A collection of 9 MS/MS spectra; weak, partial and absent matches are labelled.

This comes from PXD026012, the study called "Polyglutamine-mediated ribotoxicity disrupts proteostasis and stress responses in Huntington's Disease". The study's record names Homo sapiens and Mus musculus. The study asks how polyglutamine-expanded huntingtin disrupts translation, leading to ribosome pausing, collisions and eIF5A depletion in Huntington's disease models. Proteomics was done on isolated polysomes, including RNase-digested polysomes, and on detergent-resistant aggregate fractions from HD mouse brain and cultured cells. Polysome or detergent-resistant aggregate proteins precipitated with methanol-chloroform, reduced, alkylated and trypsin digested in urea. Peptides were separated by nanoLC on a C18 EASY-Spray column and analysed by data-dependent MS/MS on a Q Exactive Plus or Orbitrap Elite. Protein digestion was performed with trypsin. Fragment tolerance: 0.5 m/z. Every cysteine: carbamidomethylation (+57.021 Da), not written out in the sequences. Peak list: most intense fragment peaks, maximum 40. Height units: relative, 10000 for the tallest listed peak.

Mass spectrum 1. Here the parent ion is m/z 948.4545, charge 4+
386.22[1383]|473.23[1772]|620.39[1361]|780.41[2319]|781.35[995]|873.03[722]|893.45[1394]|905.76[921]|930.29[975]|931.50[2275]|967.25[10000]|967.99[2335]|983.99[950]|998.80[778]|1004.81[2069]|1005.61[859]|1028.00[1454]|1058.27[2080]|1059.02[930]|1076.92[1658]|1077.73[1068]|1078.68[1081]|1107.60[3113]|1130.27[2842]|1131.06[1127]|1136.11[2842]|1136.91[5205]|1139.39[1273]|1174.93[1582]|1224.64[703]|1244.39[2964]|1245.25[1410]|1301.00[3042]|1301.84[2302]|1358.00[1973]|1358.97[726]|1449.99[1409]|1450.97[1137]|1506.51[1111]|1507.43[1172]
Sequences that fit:
  VENISHTEPAVSLHLYSPPFDTCHAFDQRTGHK (60%)
Matched peaks:
b(8)-NH3	893.45
b(19)-NH3^2+ or b(19)-H2O^2+	1028.00
b(10)	1078.68
y(19)-H2O^2+	1130.27
y(19)^2+	1139.39

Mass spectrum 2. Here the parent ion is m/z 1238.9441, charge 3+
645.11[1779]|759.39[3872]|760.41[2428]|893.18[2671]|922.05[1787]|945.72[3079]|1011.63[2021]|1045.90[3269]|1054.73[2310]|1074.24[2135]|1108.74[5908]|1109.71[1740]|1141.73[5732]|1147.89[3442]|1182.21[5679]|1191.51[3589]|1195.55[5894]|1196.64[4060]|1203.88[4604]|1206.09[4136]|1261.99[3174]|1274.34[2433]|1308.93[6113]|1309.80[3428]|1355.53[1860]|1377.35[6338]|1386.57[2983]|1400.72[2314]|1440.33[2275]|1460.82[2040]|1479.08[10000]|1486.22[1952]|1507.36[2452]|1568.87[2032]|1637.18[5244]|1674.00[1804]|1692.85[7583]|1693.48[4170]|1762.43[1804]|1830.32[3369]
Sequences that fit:
  ELEQPLEHPVTGEPATWMTFLISYWGEQIGQK (90%)
Modified residues: none
Formula: C171H252N40O51S
Calculated monoisotopic mass: 3713.8076 Da
Bonds covered: 8 of 31
Matched peaks:
y(7)	759.39
y(7) isotope	760.41
y(8)	945.72
b(19)^2+	1074.24
y(9)	1108.74
y(9) isotope	1109.71
b(20)^2+	1147.89
y(10)	1195.55
y(10) isotope	1196.64
y(11)	1308.93
y(11) isotope	1309.80
b(25)^2+	1479.08
b(26)^2+	1507.36
y(13)	1568.87

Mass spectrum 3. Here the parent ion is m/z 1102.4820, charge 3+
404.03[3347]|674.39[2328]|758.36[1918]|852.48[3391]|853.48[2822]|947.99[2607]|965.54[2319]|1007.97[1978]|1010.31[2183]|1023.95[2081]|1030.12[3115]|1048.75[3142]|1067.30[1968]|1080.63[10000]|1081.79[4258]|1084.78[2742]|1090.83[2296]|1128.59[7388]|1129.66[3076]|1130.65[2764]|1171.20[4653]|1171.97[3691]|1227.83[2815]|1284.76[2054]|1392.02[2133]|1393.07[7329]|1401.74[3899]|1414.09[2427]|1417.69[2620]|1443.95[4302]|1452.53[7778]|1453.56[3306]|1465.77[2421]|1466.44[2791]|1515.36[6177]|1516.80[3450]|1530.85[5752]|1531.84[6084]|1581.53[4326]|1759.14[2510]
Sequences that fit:
  NSMAPPCGDMENLLCATDSLYLDTMQVMK (90%)
Modified residues: only the fixed ones
Formula: C136H221N35O48S6
Calculated monoisotopic mass: 3304.4253 Da
Bonds covered: 8 of 28
Matched peaks:
b(4)	404.03
b(7)	758.36
y(7)	852.48
y(8)	965.54
b(19)-H2O^2+	1023.95
b(20)-H2O^2+	1080.63
y(9)	1128.59
y(9) isotope	1129.66
b(21)^2+	1171.20
b(22)^2+	1227.83
b(25)-H2O^2+	1392.02
b(13)	1417.69
y(12)	1443.95
b(14)	1530.85
b(14) isotope	1531.84

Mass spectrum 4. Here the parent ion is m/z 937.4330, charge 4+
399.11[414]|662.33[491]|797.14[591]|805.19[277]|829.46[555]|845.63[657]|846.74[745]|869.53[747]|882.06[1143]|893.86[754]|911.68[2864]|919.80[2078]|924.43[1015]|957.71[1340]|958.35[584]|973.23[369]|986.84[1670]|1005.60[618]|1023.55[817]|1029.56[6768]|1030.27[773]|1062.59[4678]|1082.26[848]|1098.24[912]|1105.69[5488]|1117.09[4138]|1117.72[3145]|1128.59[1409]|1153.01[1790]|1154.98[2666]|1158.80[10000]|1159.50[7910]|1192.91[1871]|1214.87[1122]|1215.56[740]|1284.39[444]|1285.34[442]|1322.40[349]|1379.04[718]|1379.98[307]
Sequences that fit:
  CEDLPDLHEYASINRAVPQM[Oxidation]PTGMEKEEESVR (40%)
  CEDLPDLHEYASINRAVPQMPTGM[Oxidation]EKEEESVR (20%)
Localization is not certain.
Matched peaks for the first candidate:
b(14)^2+	829.46
y(8)	1005.60
y(20)^2+	1159.50

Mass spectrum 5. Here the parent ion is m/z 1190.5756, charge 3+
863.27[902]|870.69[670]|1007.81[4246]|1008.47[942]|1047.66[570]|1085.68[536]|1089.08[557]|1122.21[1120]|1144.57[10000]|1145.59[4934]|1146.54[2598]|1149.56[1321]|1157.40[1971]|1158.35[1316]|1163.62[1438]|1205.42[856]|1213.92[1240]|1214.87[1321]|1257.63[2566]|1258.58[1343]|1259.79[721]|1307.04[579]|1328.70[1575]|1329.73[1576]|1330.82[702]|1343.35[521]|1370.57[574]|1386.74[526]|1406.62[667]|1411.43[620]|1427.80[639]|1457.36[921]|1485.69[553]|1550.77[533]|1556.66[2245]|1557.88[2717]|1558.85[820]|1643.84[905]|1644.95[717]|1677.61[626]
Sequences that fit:
  AQEDDLKWVEENVPSSVTDVALPALLDSDEER (90%)
Modified residues: none
Formula: C153H241N39O59
Calculated monoisotopic mass: 3568.7057 Da
Bonds covered: 7 of 31
Matched peaks:
y(7) or y(16)-H2O^2+	863.27
y(19)^2+	1007.81
b(9)	1085.68
y(10)	1144.57
y(10) isotope	1145.59
b(21)^2+	1157.40
b(22)^2+	1213.92
y(11)	1257.63
y(11) isotope	1258.58
y(12)	1328.70
y(12) isotope	1329.73
y(13)	1427.80
b(13)	1556.66
y(15)	1643.84
y(15) isotope	1644.95

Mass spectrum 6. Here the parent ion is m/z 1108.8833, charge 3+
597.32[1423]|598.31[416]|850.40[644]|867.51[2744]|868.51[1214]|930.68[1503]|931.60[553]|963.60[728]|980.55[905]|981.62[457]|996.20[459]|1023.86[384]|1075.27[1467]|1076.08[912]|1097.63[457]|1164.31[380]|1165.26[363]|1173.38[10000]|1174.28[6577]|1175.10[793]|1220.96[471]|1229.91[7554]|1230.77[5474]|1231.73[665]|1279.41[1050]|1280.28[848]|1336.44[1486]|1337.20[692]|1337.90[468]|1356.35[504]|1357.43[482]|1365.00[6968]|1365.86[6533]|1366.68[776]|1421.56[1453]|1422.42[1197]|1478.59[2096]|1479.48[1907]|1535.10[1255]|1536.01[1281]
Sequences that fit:
  M[Oxidation]ENMAEEELLPLEKEEVEVAQVQVPTPAR (40%)
  MENM[Oxidation]AEEELLPLEKEEVEVAQVQVPTPAR (20%)
Localization is not certain.
Matched peaks for the first candidate:
y(8)-NH3	850.40
y(8)	867.51
y(8) isotope	868.51
b(8)	980.55
b(8) isotope	981.62
b(9)-H2O	1075.27
b(9)-H2O isotope	1076.08
y(21)-H2O^2+	1164.31
y(21)^2+	1173.38
b(21)^2+	1229.91
b(22)^2+	1279.41

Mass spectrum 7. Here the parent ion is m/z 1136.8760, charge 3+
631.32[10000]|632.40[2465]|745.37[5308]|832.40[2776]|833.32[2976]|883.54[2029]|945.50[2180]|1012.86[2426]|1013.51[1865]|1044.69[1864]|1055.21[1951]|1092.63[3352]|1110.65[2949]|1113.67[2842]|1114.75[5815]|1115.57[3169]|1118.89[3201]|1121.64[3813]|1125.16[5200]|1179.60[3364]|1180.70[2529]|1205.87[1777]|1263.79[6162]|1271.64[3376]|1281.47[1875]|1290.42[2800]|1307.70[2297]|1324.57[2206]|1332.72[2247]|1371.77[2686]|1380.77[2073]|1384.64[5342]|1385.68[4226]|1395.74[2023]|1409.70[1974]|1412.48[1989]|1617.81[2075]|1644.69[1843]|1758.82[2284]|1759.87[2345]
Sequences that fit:
  QLLSNPEMMVQIMENPFVQSM[Oxidation]LSNPDLMR (90%)
Modified residues: oxidation on M21
Formula: C145H238N38O46S5
Calculated monoisotopic mass: 3407.6056 Da
Bonds covered: 12 of 28
Matched peaks:
y(5)	631.32
y(5) isotope	632.40
y(6)	745.37
y(7)	832.40
y(8)	945.50
y(17)^2+	1012.86
y(9)	1092.63
y(10)	1179.60
y(10) isotope	1180.70
b(11)	1271.64
y(11)	1307.70
b(23)^2+	1332.72
b(24)-H2O^2+	1380.77
b(12)	1384.64
b(12) isotope	1385.68
b(28)^2+	1617.81
b(14)	1644.69
b(15)	1758.82
b(15) isotope	1759.87

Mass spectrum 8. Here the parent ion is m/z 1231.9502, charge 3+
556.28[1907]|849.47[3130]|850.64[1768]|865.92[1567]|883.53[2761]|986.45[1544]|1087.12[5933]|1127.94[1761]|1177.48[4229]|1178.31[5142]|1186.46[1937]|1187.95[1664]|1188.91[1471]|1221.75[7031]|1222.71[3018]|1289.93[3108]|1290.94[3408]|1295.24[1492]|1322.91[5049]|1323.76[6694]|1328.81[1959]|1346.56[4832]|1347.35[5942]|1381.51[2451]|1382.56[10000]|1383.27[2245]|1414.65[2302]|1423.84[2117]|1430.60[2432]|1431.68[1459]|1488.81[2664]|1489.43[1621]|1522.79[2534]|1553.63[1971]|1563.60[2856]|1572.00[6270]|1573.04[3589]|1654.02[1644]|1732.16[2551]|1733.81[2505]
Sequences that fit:
  EEPPVPEAPSSGPPSSSLELLASLTPEAFSLDSSLR (60%)
Matched peaks:
b(8)	849.47
b(8) isotope	850.64
b(12)	1177.48
b(24)^2+	1186.46
y(11)	1221.75
y(11) isotope	1222.71
y(12)	1322.91
y(14)	1522.79
y(31)^2+	1572.00

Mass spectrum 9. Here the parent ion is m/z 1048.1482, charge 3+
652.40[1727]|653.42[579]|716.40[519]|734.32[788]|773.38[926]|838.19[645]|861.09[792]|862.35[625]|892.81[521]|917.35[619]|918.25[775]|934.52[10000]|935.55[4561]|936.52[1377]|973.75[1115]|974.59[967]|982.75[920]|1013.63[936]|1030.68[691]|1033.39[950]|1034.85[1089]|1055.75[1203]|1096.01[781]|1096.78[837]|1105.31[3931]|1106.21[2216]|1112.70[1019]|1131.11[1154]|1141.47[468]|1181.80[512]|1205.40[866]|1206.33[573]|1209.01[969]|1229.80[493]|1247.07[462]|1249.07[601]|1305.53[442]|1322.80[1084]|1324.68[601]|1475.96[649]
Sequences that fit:
  NSNFATVGAGSEDWVNAIEFVPGQPYCGR (90%)
Modified residues: only the fixed ones
Formula: C138H200N38O45S
Calculated monoisotopic mass: 3141.4250 Da
Bonds covered: 8 of 28
Matched peaks:
y(5)	652.40
y(5) isotope	653.42
b(7)-H2O	716.40
b(7)	734.32
b(8)-H2O	773.38
b(17)^2+	861.09
b(9)	862.35
y(8)	934.52
y(8) isotope	935.55
y(9)	1033.39
b(20)^2+	1055.75
b(21)-H2O^2+	1096.01
b(21)^2+	1105.31
y(19)^2+	1112.70
y(22)^2+	1205.40
y(24)^2+	1305.53